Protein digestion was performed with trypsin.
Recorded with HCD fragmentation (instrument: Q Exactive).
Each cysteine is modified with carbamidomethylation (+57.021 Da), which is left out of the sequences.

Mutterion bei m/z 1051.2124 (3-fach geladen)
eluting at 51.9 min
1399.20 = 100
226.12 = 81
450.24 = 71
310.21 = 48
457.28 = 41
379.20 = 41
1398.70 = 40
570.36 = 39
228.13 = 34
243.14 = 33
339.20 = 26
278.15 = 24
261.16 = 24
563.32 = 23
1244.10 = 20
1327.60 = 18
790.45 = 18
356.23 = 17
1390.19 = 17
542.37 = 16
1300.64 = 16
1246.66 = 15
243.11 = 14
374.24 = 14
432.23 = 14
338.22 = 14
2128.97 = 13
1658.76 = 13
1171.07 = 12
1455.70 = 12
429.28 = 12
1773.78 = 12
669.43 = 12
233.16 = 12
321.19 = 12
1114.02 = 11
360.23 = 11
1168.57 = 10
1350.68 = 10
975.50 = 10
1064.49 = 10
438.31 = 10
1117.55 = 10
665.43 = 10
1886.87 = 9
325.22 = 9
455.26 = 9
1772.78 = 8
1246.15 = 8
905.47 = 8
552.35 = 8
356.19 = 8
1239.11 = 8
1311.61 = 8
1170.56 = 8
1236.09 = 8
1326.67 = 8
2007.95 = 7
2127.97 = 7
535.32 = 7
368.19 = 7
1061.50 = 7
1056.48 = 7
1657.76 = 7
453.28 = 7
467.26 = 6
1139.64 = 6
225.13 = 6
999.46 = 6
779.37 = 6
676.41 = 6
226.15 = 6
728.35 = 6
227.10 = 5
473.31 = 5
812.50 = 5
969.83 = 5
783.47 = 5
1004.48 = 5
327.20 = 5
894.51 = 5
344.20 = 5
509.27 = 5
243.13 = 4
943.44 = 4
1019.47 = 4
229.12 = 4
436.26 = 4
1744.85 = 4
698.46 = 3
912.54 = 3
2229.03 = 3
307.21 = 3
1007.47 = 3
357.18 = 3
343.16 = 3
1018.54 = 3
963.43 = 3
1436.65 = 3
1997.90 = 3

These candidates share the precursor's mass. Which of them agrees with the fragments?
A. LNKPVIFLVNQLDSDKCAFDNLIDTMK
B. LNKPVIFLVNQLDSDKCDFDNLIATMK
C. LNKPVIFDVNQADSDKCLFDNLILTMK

The answer is B.

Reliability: very strong
Marked peaks:
m/z 228.13: b2
m/z 278.15: y2
m/z 310.21: internal PVI
m/z 325.22: internal KPV
m/z 327.20: internal LVN
m/z 338.22: b3-H2O
m/z 339.20: b3-NH3
m/z 343.16: internal DNL
m/z 356.19: internal NQL
m/z 356.23: b3
m/z 357.18: internal QLD
m/z 360.23: internal VIF
m/z 374.24: internal IFL
m/z 379.20: y3
m/z 432.23: y4-H2O
m/z 436.26: b4-NH3
m/z 438.31: internal KPVI
m/z 450.24: y4
m/z 453.28: b4
m/z 455.26: internal LVNQ
m/z 457.28: internal PVIF
m/z 473.31: internal VIFL
m/z 535.32: b5-NH3
m/z 552.35: b5
m/z 563.32: y5
m/z 570.36: internal PVIFL
m/z 665.43: b6
m/z 669.43: internal PVIFLV
m/z 676.41: y6
m/z 728.35: y12^2
m/z 790.45: y7
m/z 812.50: b7
m/z 905.47: y8
m/z 943.44: y16^2
m/z 975.50: y25^3
m/z 1007.47: y17^2
m/z 1064.49: y18^2
m/z 1114.02: y19^2
m/z 1170.56: y20^2
m/z 1171.07: y20^2+i
m/z 1244.10: y21^2
m/z 1300.64: y22^2
m/z 1327.60: y11
m/z 1390.19: y24-NH3^2
m/z 1398.70: y24^2
m/z 1399.20: y24^2+i
m/z 1455.70: y12
m/z 1657.76: y14
m/z 1658.76: y14+i
m/z 1772.78: y15
m/z 1773.78: y15+i
m/z 2127.97: y18
m/z 2128.97: y18+i